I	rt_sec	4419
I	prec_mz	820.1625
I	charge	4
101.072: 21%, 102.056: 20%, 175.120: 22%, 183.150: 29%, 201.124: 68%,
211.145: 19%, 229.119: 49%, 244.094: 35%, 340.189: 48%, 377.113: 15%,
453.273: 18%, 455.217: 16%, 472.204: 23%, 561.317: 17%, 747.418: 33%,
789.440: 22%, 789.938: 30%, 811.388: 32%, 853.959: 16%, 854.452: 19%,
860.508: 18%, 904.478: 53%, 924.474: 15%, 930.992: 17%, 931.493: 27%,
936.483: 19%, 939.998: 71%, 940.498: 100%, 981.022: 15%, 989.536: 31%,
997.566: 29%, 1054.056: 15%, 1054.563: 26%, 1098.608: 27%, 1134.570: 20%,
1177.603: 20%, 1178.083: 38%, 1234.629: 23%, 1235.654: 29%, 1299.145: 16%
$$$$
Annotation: {"y1": 175.120, "y4": 561.317, "y6": 747.418, "y7": 860.508, "y8": 997.566, "y9": 1098.608, "y10": 1235.654, "y13 2+": 789.440, "y14 2+": 853.959, "y15 2+": 904.478, "y16 2+": 939.998, "y17 2+": 989.536, "y18 2+": 1054.056, "y20 2+": 1177.603, "b2": 229.119, "b4": 472.204, "b7": 811.388, "b8": 924.474, "y16-H2O 2+": 930.992, "y16-NH3 2+": 931.493, "y17-NH3 2+": 981.022, "a2": 201.124, "internal PL-CO": 183.150, "internal PL": 211.145, "internal QD": 244.094, "internal PLE": 340.189, "internal SC(cam)E": 377.113, "internal PLEL": 453.273, "internal DPLE": 455.217, "immonium Q": 101.072, "immonium E": 102.056, "y13 2+ M+1": 789.938, "y16 2+ M+1": 940.498, "y18 2+ M+1": 1054.563}
Match: VEQDPLELSC(cam)EVATETLQHTHLSVSWLR (prob. 0.99)
Modifications: carbamidomethylation on C10
Chemical formula: C142H225N39O48S
Calculated mass: 3276.6085 Da
Precursor mass error: +3.8 ppm
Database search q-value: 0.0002
Source protein: Immunoglobulin superfamily member 3 (Igsf3, A0A8I6AJX2)
Location: 158-185
Precursor neutral mass: 3276.621 Da
Order taken from the database: V1-E2, Q3-D4, P5-E7, S9-C10, T16-Q18, S23-V24, S25-L27

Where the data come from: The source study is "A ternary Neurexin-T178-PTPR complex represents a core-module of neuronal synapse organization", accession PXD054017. Species listed for the study: Mus musculus and Rattus norvegicus. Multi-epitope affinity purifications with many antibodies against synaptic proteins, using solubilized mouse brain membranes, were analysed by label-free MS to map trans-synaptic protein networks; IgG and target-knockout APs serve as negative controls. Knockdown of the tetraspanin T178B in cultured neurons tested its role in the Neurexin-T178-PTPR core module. The protease used was trypsin. Precursor fragmentation: HCD.